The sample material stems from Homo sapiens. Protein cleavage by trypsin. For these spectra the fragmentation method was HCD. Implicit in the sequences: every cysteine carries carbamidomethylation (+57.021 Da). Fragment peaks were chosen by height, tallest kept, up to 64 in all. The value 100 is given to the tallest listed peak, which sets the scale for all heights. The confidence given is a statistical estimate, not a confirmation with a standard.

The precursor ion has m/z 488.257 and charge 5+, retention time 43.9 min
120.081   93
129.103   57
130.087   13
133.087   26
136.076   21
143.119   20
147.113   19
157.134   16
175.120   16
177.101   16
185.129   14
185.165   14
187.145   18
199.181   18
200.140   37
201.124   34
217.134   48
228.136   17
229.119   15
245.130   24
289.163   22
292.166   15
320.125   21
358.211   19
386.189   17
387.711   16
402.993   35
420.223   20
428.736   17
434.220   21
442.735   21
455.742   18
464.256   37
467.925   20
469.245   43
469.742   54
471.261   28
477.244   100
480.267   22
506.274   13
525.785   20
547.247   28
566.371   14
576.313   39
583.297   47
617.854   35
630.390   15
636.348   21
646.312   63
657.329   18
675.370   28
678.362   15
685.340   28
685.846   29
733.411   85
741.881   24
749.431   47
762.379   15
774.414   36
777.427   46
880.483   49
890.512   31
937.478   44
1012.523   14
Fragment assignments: imm F 120.081, imm Y 136.076, y1 175.120, y2 289.163, internal GFD 320.125, b7^2 386.189, y6^2 387.711, b8-NH3^2 434.220, b8^2 442.735, y7^2 469.245, b9-NH3^2 469.742, b4 471.261, y8^2 525.785, y4 547.247, y9^2 583.297, y5 646.312, b6 657.329, y11^2 685.340, b13-NH3^2 685.846, y12^2 741.881, y6 774.414, y7 937.478
Sequence: REGKGENLAIGFDIYKVEENR
Reliability: 0.99
Elemental formula: C106H169N31O35
Intensity explained: 38%
Taxon: Homo sapiens
Residues the ladder does not order: R1-K4, G5-E6, G11-F12